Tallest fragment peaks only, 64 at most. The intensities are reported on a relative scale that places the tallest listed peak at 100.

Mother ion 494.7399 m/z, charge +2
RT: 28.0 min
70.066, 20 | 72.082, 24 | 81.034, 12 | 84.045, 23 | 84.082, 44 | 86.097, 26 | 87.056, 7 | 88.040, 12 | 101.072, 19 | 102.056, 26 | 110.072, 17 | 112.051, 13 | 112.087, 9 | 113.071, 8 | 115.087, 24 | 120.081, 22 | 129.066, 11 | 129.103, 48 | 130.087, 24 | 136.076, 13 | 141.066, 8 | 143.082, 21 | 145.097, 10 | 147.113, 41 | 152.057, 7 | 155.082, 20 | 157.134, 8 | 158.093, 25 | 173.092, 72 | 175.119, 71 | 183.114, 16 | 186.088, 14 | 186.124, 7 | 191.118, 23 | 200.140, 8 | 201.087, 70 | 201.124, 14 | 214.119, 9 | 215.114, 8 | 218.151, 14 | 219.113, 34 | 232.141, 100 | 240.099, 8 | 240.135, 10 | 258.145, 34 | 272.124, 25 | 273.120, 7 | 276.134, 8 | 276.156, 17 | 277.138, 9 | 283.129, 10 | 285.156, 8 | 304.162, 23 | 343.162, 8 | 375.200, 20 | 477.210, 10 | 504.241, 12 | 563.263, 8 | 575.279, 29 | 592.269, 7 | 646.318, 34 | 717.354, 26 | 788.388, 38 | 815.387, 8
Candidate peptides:
1. AEAAAAEAER - 99%
Modifications: none; Elemental formula: C39H65N13O17; Matched intensity: 39%; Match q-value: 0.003; Neutral mass: 987.465 Da; Order taken from the database: A1-E2
Peaks accounted for:
84.045  Imm-E-H2O
102.056  Imm-E
112.087  Imm-R-NH3
158.093  y1-NH3
173.092  a2
175.119  y1
201.087  b2
214.119  int AAA
272.124  b3
285.156  int AAAA
304.162  y2
343.162  b4
375.200  y3
504.241  y4
575.279  y5
646.318  y6
717.354  y7
788.388  y8

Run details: The proteins underwent trypsin digestion. Spectra from Q Exactive, fragmentation method HCD.